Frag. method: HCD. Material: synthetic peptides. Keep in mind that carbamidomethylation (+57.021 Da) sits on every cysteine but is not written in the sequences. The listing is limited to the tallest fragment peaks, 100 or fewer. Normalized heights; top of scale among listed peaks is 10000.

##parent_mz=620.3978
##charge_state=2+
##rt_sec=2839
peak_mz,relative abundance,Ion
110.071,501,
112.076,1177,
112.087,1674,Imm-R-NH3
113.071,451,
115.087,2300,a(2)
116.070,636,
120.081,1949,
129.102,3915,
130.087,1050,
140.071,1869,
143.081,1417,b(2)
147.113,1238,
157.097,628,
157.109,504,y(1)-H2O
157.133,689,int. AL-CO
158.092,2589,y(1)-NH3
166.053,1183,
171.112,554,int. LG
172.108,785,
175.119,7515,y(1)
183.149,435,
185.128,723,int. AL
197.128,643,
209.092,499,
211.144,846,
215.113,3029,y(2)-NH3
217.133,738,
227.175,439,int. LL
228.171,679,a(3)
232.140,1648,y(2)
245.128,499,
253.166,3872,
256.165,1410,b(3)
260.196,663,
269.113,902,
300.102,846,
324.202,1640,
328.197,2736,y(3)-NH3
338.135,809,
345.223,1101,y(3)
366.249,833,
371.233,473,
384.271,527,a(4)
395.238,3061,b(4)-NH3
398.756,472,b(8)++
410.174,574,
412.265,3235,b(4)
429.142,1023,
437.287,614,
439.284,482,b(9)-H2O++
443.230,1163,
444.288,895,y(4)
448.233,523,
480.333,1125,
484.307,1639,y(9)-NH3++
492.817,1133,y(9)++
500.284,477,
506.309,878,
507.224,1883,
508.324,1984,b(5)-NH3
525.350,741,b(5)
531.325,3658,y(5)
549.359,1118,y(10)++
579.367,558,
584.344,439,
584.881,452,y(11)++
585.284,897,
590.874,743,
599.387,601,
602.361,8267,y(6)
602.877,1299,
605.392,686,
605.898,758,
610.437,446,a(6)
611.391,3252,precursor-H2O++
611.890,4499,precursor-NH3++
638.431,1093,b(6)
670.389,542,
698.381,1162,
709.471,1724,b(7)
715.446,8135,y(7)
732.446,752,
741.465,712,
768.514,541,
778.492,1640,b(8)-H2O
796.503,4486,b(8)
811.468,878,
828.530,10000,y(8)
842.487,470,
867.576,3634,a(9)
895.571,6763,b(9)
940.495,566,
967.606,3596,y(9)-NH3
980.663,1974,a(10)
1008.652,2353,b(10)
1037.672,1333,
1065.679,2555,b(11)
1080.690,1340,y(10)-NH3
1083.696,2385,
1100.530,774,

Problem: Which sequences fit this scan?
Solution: AALRLLASVLGR (prob. 99%)

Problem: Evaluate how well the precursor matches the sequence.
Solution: Theoretical m/z = 620.3984, thus error = -1.0 ppm.

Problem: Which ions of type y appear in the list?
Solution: y1, y2, y3, y4, y5, y6, y7, y8, y9, y10 and y11.

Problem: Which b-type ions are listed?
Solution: b2, b3, b4, b5, b6, b7, b8, b9, b10 and b11.